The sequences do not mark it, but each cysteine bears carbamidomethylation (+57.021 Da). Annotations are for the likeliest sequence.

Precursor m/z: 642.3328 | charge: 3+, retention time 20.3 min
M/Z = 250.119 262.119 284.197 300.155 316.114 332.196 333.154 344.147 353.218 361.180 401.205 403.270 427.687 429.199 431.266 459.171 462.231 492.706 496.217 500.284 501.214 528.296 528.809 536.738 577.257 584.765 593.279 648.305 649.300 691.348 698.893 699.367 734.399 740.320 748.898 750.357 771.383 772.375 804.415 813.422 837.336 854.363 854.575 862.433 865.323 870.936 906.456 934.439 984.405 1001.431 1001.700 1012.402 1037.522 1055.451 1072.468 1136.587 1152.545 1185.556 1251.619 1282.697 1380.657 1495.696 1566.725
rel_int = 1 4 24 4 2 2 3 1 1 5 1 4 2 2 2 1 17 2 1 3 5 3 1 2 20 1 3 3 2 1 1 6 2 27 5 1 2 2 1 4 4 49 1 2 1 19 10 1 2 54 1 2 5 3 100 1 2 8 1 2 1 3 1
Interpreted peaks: b3 at 300.155, a4 at 401.205, b4 at 429.199, y9(2+) at 528.809, y12(2+) at 699.367, y13(2+) at 748.898, y14-H2O(2+) at 804.415, y14(2+) at 813.422, y15(2+) at 870.936, y16(2+) at 906.456, y11 at 1282.697
Potential peptides:
* LADEVDPETRPVLEDVK: 90%
Modified residues: none | Calculated mass: 1923.9789 Da | Protein match: Small ribosomal subunit protein bS6 (rpsF, A0AAE6G2Z7) | Residues: 102-118 | Measured neutral mass: 1923.977 Da
Apparently also in the isolation window: VLAFNYDTGER, charge 2, m/z 642.81; its peaks: b3 at 284.197, y3 at 361.180, b4 at 431.266, y4 at 462.231, y5 at 577.257, y6 at 740.320, y7 at 854.363, y8 at 1001.431, y9 at 1072.468, y10 at 1185.556

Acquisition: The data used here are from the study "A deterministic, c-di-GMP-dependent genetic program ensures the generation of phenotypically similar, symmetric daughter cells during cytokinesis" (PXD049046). Organism: Myxococcus xanthus. Digest: trypsin. Spectra were recorded on Orbitrap Exploris 480 using HCD fragmentation.